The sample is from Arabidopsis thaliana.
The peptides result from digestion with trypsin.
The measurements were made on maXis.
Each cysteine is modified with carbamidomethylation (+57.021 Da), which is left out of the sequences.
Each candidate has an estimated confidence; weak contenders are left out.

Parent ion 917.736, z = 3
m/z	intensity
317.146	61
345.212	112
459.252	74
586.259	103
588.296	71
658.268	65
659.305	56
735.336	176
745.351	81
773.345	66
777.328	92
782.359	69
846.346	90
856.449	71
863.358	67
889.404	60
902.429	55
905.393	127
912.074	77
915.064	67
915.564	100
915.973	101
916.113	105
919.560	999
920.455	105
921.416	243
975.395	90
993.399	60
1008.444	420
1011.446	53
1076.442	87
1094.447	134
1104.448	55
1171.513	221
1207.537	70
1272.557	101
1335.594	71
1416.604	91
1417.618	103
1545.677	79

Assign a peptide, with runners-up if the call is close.
TNTETETSETLQGSTYSWM[Oxidation]ENPTK
ID confidence: 99%

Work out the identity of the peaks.
317.146 b3
345.212 y3
459.252 y4
586.259 y9^2
588.296 y5
658.268 b6-18
735.336 y6
777.328 b7
846.346 b8-18
912.074 precursor-17^3
921.416 y7
975.395 b9-18
993.399 b9
1008.444 y8
1076.442 b10-18
1094.447 b10
1171.513 y9
1207.537 b11
1272.557 y10
1335.594 b12
1416.604 y12
1417.618 y12+i

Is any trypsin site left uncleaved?
Count: 0.